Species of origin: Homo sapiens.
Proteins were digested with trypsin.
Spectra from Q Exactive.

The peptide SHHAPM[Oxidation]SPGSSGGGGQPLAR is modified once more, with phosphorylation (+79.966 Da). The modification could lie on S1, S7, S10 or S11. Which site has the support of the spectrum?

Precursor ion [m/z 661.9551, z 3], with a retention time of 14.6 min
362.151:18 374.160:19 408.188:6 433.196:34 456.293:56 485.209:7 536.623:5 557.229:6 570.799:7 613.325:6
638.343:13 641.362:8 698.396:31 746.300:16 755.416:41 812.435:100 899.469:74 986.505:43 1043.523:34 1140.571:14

y11 at 986.505, y12 at 1043.523 and y13 at 1140.571 can be explained by S7 but not by S10. Compatible with y10 at 899.469, y11 at 986.505 and y12 at 1043.523: S7. Not compatible: S11. When tested against b3 at 362.151 and b4 at 433.196, the placement at S7 holds and the placement at S1 does not. The site is S7: SHHAPM[Oxidation]S[Phospho]PGSSGGGGQPLAR.

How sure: almost certain, 98%
Peak assignments: y9 = 812.435 | y10 = 899.469 | y4 = 456.293 | y11 = 986.505 | y8 = 755.416 | y12 = 1043.523 | b4 = 433.196 | y7 = 698.396 | b3 = 362.151 | b7-H3PO4 = 746.300 | y13 = 1140.571 | y6 = 641.362 | y13^2+ = 570.799